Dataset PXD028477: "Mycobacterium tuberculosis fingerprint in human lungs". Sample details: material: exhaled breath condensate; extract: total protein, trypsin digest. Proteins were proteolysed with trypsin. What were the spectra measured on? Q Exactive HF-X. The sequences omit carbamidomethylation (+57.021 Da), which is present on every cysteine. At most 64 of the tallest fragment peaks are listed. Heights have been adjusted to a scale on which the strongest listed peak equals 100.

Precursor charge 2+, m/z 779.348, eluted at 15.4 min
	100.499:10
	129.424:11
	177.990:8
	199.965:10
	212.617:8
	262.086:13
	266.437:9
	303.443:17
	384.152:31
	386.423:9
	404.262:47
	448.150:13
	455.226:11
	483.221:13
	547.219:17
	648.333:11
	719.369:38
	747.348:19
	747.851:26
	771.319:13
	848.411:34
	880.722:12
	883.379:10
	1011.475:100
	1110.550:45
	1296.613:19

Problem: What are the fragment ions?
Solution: 262.086 b3; 384.152 b5-CH4SO; 404.262 y3; 448.150 b5; 483.221 b6-CH4SO; 547.219 b6; 648.333 y5; 719.369 y6; 747.348 parent-CH4SO²⁺; 747.851 parent-CH4SO²⁺ 13C; 848.411 y7; 1011.475 y8; 1110.550 y9; 1296.613 y11

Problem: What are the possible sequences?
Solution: GGM[Oxidation]GEVYEAEDTRK, 99%

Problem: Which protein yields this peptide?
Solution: Serine/threonine-protein kinase PknD (pknD, P9WI79, Mycobacterium tuberculosis), residues 24 to 37.